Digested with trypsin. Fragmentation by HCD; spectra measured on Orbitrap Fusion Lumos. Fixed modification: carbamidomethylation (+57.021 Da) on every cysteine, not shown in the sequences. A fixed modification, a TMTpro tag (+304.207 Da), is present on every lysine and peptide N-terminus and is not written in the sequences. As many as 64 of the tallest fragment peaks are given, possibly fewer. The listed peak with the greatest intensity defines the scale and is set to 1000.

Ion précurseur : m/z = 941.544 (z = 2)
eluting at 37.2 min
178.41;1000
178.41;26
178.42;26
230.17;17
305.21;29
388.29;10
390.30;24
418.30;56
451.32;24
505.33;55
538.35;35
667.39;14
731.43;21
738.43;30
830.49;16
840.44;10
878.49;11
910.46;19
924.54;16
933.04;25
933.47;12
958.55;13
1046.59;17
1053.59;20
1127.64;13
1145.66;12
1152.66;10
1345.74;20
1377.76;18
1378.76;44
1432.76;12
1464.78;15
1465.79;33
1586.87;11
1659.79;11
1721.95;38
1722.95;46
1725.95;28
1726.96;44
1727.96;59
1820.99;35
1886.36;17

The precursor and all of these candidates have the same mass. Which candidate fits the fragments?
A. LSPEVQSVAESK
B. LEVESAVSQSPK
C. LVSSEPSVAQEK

LSPEVQSVAESK (A). Ion types: b and y; matched: 12 for A, 3 for B and 3 for C.

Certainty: 99%
Explained peaks: 451.32: y1 | 538.35: y2 | 667.39: y3 | 738.43: y4 | 924.54: y6 | 1377.76: y10 | 1464.78: y11 | 418.30: b1 | 505.33: b2 | 731.43: b4 | 830.49: b5 | 958.55: b6 | 390.30: a1 | 933.04: parent-NH3^2 | 305.21: intact tag